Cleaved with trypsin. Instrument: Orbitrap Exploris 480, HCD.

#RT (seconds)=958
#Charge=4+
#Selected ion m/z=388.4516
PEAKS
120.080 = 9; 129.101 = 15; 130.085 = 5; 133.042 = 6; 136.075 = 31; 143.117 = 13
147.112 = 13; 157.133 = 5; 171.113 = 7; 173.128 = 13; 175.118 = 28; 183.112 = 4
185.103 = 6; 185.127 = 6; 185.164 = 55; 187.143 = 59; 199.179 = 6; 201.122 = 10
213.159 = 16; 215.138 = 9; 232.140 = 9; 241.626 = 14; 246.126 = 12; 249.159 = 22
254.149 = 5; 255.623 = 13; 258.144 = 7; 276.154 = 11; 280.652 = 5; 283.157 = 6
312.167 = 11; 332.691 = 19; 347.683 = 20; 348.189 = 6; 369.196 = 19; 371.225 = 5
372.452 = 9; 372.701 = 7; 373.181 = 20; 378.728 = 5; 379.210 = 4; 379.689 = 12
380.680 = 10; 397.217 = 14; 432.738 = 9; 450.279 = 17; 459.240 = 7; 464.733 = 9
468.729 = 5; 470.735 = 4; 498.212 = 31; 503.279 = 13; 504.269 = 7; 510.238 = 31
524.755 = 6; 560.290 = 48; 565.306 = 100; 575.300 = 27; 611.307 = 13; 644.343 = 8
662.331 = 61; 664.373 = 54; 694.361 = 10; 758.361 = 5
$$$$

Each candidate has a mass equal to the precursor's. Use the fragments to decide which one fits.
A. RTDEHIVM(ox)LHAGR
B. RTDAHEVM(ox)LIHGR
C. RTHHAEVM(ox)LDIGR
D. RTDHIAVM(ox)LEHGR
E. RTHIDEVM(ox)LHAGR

RTDHIAVM(ox)LEHGR (D). Matched b and y ions by option: 3 for A, 5 for B, 2 for C, 15 for D and 4 for E.

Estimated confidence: very high, 99%
Annotation:
| m/z | ion |
|---|---|
| 510.24 | b4 |
| 175.12 | y1 |
| 347.68 | b6^2 |
| 373.18 | b3 |
| 369.20 | y3 |
| 397.22 | b7^2 |
| 255.62 | b4^2 |
| 379.69 | y6^2 |
| 312.17 | b5^2 |
| 694.36 | b6 |
| 464.73 | y8^2 |
| 432.74 | y8-CH4SO^2 |
| 372.45 | precursor-CH4SO^4 |
| 232.14 | y2 |
| 372.70 | precursor-CH4SO^4 iso1 |
| 185.10 | y3^2 |
| 758.36 | y6 |
| 470.74 | b8^2 |